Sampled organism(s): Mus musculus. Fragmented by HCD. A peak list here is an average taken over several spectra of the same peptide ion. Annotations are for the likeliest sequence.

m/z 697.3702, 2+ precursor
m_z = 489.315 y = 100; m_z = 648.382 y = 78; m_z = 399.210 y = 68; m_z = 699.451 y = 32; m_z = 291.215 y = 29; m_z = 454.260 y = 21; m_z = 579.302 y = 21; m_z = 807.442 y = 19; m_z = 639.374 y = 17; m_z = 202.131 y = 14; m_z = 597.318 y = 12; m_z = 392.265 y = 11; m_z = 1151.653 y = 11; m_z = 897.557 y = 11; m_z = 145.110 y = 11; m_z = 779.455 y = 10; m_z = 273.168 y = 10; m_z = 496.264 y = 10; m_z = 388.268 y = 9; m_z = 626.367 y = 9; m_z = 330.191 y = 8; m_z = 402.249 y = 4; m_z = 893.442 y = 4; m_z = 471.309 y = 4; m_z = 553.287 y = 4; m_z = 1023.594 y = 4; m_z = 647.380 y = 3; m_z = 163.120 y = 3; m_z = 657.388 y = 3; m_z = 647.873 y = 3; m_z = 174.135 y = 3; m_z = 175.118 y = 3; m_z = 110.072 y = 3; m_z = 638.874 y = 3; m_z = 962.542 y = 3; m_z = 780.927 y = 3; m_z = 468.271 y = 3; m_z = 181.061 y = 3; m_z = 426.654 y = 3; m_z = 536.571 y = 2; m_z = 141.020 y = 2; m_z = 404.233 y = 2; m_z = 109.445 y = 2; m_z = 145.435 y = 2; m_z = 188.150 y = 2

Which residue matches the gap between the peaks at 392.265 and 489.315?
Observed difference: 97.050. Matching residue: proline (P). Residue mass: 97.053.

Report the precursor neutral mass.
The calculation (m/z − 1.00728) × 2 returns 1392.726 Da.

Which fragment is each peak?
291.215,y1
392.265,y2
489.315,y3
699.451,y5
897.557,y7
202.131,b1
273.168,b2
330.191,b3
471.309,y3-H2O
1023.594,y9-H3PO4
399.210,b4-H3PO4
496.264,b5-H3PO4
597.318,b6-H3PO4
807.442,b8-H3PO4
174.135,a1
648.382,prec-H3PO4^2
145.110,intact tag

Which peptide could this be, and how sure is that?
(itraq4)-GAGS(ph)PTPLPTK(itraq4) [high]

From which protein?
BRD4-interacting chromatin-remodeling complex-associated protein (Bicra, F8VPZ9), residues 1424 to 1434.

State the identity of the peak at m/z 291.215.
The signal at m/z 291.215 corresponds to y1, namely the last residue (K), charge 1+.

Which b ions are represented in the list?
b1, b2 and b3.